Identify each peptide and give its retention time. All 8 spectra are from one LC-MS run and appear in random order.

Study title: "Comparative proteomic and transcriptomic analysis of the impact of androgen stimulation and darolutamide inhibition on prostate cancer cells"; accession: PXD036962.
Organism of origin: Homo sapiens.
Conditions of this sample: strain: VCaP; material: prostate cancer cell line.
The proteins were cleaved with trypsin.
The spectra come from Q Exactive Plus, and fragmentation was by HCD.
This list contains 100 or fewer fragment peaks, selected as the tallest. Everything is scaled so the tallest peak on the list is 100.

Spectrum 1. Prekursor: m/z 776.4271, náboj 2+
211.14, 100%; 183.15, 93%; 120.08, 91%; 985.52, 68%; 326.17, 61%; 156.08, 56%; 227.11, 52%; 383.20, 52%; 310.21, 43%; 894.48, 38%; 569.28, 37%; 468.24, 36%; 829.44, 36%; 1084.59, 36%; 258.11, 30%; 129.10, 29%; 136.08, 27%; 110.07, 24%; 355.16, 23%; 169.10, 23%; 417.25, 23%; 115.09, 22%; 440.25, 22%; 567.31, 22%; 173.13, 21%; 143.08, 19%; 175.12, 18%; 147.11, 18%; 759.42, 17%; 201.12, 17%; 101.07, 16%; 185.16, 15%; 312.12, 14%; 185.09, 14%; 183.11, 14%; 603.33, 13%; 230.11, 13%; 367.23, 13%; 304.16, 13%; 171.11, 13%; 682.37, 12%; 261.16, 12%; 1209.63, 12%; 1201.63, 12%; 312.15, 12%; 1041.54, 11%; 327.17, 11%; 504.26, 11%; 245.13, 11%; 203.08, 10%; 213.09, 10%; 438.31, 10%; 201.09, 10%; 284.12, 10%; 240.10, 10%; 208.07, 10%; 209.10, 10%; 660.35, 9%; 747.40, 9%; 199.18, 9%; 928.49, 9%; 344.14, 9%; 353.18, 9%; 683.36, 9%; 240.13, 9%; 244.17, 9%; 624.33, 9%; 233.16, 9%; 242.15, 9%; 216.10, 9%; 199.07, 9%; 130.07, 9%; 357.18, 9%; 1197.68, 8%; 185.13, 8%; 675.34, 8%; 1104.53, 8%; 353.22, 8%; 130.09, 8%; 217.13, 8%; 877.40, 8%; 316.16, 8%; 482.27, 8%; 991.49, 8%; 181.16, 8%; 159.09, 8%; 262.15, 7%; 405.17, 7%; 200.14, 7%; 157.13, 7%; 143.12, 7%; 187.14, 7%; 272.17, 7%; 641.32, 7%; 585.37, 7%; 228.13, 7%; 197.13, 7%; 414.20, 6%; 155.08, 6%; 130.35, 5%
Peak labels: 120.08: immonium F | 985.52: y9 | 326.17: int(DPL) | 156.08: y1 | 227.11: y2 | 383.20: y4 | 310.21: int(PLV) | 569.28: y5 | 468.24: b5 | 829.44: y7 | 1084.59: y10 | 258.11: b3 | 110.07: immonium H | 355.16: b4 | 417.25: int(GVFL) | 115.09: a2 | 440.25: a5 | 567.31: b6 | 143.08: b2 | 230.11: a3 | 367.23: int(PLVG) | 304.16: int(GVF) | 682.37: y6 | 504.26: int(FLWG) | 284.12: int(ADP) | 240.10: b3-18 | 209.10: y2-18 | 1197.68: y11 | 159.09: immonium W | 228.13: int(GVA)
Best match: AADPLVGVFLWGVAH
Match probability: 0.90
Recorded at 103.6 min

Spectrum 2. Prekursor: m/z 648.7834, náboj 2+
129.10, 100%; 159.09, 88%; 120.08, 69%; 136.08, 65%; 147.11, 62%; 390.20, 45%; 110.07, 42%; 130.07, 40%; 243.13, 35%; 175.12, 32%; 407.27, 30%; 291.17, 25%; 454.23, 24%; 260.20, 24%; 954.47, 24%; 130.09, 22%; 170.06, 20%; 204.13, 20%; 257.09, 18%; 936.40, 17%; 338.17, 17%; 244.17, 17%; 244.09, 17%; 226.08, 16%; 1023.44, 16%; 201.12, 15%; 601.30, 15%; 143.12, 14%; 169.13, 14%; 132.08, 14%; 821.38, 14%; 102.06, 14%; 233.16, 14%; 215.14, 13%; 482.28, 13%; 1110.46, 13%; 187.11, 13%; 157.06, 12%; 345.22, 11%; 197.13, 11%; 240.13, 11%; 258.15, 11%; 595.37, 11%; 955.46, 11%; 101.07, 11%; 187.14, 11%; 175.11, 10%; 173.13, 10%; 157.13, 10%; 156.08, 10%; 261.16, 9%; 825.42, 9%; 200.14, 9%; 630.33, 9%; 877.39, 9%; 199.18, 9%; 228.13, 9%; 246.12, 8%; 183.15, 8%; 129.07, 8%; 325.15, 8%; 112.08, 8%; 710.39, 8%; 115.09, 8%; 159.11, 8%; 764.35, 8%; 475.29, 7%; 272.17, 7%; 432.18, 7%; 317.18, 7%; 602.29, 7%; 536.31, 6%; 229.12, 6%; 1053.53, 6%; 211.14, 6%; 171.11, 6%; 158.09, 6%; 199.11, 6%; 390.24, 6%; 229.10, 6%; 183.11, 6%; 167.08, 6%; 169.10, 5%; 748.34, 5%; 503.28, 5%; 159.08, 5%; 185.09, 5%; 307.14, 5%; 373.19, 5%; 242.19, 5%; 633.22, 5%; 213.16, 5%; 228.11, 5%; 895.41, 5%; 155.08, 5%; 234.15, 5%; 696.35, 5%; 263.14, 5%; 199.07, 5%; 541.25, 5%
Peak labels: 129.10: y1-18 | 159.09: immonium W | 120.08: immonium F | 136.08: immonium Y | 147.11: y1 | 291.17: y3 | 454.23: y4 | 130.09: y1-17 | 204.13: y2 | 936.40: y8 | 1023.44: y9 | 601.30: y5 | 821.38: y7 | 1110.46: y10 | 187.11: y2-17 | 246.12: a2 | 764.35: y6
Best match: WSSN[+0.9840]GYFYSGK
Match probability: 0.99
Recorded at 53.6 min

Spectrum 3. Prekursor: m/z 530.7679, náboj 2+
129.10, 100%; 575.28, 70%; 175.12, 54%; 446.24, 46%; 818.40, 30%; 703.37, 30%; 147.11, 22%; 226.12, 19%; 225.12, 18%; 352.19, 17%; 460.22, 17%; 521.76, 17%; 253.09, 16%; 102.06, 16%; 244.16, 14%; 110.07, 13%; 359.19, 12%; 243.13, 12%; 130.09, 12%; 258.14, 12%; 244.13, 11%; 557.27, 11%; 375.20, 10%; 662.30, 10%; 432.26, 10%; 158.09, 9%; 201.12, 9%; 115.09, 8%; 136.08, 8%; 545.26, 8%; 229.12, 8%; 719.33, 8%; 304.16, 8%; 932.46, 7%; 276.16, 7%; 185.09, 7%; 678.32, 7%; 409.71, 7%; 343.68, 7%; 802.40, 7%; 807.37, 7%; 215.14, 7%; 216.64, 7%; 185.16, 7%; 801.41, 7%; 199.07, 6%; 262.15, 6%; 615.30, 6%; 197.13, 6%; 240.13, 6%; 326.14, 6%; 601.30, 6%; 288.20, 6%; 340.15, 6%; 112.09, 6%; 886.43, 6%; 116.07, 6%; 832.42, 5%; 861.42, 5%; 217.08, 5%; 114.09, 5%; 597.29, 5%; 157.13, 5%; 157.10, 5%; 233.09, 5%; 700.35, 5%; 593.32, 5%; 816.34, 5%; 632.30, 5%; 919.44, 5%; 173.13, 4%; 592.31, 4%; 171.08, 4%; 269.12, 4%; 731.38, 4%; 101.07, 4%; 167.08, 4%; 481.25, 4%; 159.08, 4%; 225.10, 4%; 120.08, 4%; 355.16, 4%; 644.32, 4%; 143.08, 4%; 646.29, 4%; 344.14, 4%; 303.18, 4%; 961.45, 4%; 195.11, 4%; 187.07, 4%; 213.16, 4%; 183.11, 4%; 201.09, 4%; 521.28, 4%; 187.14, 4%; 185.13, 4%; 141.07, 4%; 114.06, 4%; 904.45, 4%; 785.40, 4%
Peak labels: 575.28: y5 | 175.12: y1 | 446.24: y4 | 818.40: y7 | 703.37: y6 | 225.12: b2-18 | 352.19: y6^2 | 460.22: y8^2 | 521.76: parent-18^2 | 102.06: immonium E | 243.13: b2 | 258.14: int(KE) | 244.13: int(DK) | 557.27: y5-18 | 375.20: y3 | 158.09: y1-17 | 115.09: int(AA-28) | 304.16: y2 | 409.71: y7^2 | 215.14: a2 | 199.07: int(TD-18) | 615.30: b5 | 240.13: int(KE-18) | 340.15: b3-18 | 112.09: immonium R-17 | 217.08: int(TD) | 114.09: a1 | 597.29: b5-18 | 919.44: y8 | 143.08: int(AA) | 201.09: int(EA)
Best match: [+27.9949]-ITDKEAAER
Match probability: 0.90
Recorded at 28.5 min

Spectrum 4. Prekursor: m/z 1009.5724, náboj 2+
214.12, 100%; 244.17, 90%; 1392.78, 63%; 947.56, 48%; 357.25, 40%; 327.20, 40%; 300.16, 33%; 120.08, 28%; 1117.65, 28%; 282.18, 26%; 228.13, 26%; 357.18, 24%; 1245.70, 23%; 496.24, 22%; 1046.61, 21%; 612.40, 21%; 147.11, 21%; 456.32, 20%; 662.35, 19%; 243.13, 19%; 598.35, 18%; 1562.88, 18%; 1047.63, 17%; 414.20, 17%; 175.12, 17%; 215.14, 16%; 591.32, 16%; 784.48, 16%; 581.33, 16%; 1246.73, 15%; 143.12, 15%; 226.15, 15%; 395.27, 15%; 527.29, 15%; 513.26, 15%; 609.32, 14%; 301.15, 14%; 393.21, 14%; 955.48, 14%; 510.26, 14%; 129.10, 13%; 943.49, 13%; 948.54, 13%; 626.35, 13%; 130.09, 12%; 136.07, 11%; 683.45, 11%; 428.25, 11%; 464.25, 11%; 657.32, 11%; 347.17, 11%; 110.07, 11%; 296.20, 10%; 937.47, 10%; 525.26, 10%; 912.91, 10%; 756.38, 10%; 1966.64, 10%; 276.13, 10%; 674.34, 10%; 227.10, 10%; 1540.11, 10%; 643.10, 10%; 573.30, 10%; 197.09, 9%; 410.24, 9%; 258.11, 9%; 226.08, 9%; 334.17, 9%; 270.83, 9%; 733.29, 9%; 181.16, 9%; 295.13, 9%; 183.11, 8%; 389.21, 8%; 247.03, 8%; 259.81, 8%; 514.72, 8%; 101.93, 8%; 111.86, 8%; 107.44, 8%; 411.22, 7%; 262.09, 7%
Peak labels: 214.12: b2 | 244.17: y2 | 1392.78: y13 | 947.56: y9 | 357.25: y3 | 327.20: b3 | 300.16: int(LEG) | 120.08: immonium F | 1117.65: y11 | 228.13: int(NL) | 357.18: int(NLE) | 1245.70: y12 | 496.24: b5-17 | 1046.61: y10 | 612.40: y6 | 147.11: y1 | 456.32: y4 | 243.13: int(LE) | 598.35: a6 | 1562.88: y15 | 414.20: int(NLEG) | 215.14: int(LE-28) | 784.48: y8 | 226.15: y2-18 | 513.26: b5 | 609.32: b6-17 | 955.48: b9-17 | 129.10: y1-18 | 626.35: b6 | 130.09: y1-17 | 136.07: immonium Y | 683.45: y7 | 347.17: int(FQA) | 756.38: b7-17 | 276.13: int(FQ) | 197.09: b2-17 | 334.17: int(AVY)
Best match: VNLEGIFQAVYTAGVVLPK
Match probability: 0.99
Recorded at 112.4 min

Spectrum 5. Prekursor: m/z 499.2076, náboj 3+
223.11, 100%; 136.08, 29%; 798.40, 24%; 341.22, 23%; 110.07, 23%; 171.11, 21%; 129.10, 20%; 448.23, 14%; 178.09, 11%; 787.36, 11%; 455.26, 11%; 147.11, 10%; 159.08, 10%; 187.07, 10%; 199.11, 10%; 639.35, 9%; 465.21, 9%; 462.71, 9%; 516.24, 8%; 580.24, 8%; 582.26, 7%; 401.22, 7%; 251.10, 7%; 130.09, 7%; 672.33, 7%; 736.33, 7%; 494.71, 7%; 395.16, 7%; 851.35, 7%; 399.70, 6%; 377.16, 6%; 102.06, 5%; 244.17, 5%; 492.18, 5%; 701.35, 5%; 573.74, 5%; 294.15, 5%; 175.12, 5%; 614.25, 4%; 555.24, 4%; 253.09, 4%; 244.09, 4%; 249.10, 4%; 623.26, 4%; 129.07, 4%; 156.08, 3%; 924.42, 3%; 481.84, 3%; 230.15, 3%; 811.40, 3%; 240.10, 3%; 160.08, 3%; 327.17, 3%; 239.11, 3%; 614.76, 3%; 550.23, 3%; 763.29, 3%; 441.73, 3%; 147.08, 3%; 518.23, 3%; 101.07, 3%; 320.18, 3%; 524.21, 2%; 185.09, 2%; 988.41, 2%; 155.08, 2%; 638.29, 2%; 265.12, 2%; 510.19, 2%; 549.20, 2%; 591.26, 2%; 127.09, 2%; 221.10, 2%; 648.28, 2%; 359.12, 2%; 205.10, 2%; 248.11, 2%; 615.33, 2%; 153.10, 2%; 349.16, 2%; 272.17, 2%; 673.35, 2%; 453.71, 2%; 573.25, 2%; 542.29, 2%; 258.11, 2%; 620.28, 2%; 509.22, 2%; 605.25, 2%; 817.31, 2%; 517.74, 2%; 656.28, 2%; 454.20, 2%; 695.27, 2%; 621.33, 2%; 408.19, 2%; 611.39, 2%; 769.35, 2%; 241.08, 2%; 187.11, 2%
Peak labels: 223.11: a2 | 136.08: immonium Y | 110.07: immonium H | 129.10: y1-18 | 787.36: y8-64 | 147.11: y1 | 465.21: y4 | 462.71: y9-64^2 | 516.24: y5-64 | 580.24: y5 | 401.22: y4-64 | 251.10: b2 | 130.09: y1-17 | 672.33: y7-64 | 736.33: y7 | 494.71: y9^2 | 395.16: int(EQH) | 851.35: y8 | 377.16: int(EQH-18) | 102.06: immonium E | 294.15: y2 | 623.26: y11^2 | 924.42: y9-64 | 230.15: y2-64 | 550.23: y10-17^2 | 101.07: immonium Q | 988.41: y9 | 510.19: int(EQHN[+0.9840]) | 591.26: y11-64^2 | 817.31: b7 | 408.19: y3
Best match: SYEQHN[+0.9840]GVDGNM[+15.9949]K
Match probability: 0.99
Recorded at 18.9 min

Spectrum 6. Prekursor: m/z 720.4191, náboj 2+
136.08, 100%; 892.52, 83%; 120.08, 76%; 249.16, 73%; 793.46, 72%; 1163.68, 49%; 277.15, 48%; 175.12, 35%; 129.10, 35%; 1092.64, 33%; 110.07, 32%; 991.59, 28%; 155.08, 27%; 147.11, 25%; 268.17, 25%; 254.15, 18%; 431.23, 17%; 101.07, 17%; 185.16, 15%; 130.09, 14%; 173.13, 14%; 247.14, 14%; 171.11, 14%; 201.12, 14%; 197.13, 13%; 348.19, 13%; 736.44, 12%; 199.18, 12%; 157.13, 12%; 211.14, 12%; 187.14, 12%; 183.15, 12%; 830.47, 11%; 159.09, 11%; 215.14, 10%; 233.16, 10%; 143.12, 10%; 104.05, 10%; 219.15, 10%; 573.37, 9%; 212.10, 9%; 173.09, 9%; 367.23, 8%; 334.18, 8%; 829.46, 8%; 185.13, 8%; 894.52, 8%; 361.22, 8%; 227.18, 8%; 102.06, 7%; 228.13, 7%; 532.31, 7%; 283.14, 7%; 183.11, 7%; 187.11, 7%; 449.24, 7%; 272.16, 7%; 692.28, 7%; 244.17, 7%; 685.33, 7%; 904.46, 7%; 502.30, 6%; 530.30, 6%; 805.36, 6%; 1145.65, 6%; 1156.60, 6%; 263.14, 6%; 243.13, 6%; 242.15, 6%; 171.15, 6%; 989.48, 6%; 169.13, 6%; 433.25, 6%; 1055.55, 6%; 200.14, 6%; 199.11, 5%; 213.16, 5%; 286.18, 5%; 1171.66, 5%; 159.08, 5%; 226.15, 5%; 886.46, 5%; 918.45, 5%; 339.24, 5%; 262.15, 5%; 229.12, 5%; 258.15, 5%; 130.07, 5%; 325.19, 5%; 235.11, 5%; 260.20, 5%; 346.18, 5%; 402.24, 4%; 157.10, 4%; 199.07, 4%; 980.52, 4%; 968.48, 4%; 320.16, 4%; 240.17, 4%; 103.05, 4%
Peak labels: 136.08: immonium Y | 892.52: y8 | 249.16: a2 | 793.46: y7 | 1163.68: y11 | 277.15: b2 | 175.12: y1 | 129.10: int(VG-28) | 1092.64: y10 | 991.59: y9 | 155.08: int(AT-18) | 268.17: int(LAT-18) | 254.15: int(ATV-18) | 431.23: b4-18 | 185.16: int(LV-28) | 173.13: int(TV-28) | 201.12: int(TV) | 348.19: b3 | 736.44: y6 | 157.13: int(LA-28) | 573.37: y5 | 173.09: int(AT) | 334.18: int(GYL) | 185.13: int(LA) | 361.22: y3 | 183.11: int(TV-18) | 187.11: int(VS) | 449.24: b4 | 272.16: int(ATV) | 530.30: b5-18 | 433.25: int(VGYL) | 213.16: int(LV) | 286.18: int(LAT) | 262.15: y2 | 157.10: int(VG) | 320.16: int(VGY)
Best match: YLATVVGYLVVSR
Match probability: 0.99
Recorded at 82.5 min

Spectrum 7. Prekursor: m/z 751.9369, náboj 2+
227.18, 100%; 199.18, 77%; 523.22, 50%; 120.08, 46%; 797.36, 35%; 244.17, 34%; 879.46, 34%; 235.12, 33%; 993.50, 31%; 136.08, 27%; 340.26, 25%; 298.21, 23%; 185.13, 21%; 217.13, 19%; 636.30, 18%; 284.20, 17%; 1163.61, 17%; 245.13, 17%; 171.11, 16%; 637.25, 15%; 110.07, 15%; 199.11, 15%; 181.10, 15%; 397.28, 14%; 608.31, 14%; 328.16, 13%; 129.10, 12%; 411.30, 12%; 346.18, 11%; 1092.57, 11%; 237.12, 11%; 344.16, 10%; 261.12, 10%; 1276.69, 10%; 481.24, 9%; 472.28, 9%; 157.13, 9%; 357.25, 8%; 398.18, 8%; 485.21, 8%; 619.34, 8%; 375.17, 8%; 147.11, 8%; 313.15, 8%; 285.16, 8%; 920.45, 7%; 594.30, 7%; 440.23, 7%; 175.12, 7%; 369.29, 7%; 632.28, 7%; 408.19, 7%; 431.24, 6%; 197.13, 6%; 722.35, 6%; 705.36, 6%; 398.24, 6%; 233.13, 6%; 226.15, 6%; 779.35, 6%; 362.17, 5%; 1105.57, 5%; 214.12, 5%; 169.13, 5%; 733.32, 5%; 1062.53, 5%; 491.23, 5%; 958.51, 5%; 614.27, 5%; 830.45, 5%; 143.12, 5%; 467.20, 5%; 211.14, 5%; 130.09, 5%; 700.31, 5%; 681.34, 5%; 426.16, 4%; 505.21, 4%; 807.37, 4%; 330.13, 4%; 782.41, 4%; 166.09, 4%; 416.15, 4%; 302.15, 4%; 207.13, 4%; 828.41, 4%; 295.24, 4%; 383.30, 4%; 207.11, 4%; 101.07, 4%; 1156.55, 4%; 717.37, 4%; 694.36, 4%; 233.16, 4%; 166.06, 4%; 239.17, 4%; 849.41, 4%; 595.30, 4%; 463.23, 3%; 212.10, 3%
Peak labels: 227.18: b2 | 199.18: a2 | 523.22: int(PYFD) | 120.08: immonium F | 244.17: y2 | 879.46: y7 | 993.50: y8 | 136.08: immonium Y | 340.26: b3 | 298.21: int(LIA) | 636.30: int(PYFDI) | 284.20: int(IAV) | 1163.61: y10 | 397.28: int(LIAV) | 129.10: y1-18 | 411.30: b4 | 1092.57: y9 | 1276.69: y11 | 472.28: y4 | 357.25: y3 | 619.34: y5 | 375.17: int(NPY) | 147.11: y1 | 285.16: int(AVN) | 440.23: y7^2 | 408.19: int(PYF) | 398.24: int(IAVN) | 226.15: y2-18 | 130.09: y1-17 | 426.16: int(YFD) | 782.41: y6 | 383.30: a4
Best match: ILIAVNPYFDIPK
Match probability: 0.99
Recorded at 84.9 min

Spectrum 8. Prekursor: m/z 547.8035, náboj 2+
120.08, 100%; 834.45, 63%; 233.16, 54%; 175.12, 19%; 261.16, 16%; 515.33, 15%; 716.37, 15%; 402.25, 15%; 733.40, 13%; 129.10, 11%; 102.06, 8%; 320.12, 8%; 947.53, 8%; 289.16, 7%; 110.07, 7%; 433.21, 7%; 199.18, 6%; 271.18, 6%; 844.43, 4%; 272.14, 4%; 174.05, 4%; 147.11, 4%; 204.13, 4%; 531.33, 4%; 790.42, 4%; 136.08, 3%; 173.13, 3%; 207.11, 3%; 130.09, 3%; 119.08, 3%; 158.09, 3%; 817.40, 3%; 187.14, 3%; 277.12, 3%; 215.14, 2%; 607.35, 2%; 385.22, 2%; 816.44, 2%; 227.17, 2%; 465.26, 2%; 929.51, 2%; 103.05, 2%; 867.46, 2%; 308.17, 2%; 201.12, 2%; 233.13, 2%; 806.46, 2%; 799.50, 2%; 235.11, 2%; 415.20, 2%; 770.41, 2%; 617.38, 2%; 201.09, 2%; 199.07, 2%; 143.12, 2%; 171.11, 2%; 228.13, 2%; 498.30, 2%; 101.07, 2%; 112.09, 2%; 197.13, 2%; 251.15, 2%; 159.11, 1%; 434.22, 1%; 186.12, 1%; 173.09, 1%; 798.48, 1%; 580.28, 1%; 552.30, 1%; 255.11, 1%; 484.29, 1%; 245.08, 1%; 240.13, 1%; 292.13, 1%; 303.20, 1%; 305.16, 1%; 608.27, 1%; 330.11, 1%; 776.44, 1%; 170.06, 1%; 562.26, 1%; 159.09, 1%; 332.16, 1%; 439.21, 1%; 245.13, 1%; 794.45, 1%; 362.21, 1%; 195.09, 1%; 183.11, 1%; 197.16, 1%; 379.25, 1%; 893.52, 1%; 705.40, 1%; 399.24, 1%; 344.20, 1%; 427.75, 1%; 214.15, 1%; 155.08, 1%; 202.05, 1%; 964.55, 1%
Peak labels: 120.08: immonium F | 834.45: y6 | 233.16: a2 | 175.12: y1 | 261.16: b2 | 515.33: y4 | 716.37: y5-17 | 402.25: y3 | 733.40: y5 | 320.12: int(TW[+31.9898]) | 947.53: y7 | 289.16: y2 | 433.21: int(LTW[+31.9898]) | 199.18: int(IL-28) | 272.14: y2-17 | 158.09: y1-17 | 187.14: int(LT-28) | 215.14: int(LT) | 385.22: y3-17 | 816.44: y6-18 | 227.17: int(IL) | 465.26: y7-18^2 | 929.51: y7-18 | 415.20: int(LTW[+31.9898]-18) | 228.13: int(LN) | 498.30: y4-17 | 112.09: immonium R-17 | 197.13: int(LT-18) | 580.28: b4 | 292.13: int(TW[+31.9898]-28) | 562.26: b4-18 | 159.09: immonium W | 332.16: int(W[+31.9898]I) | 362.21: b3 | 344.20: b3-18
Best match: FLTW[+31.9898]ILNR
Match probability: 0.90
Recorded at 74.4 min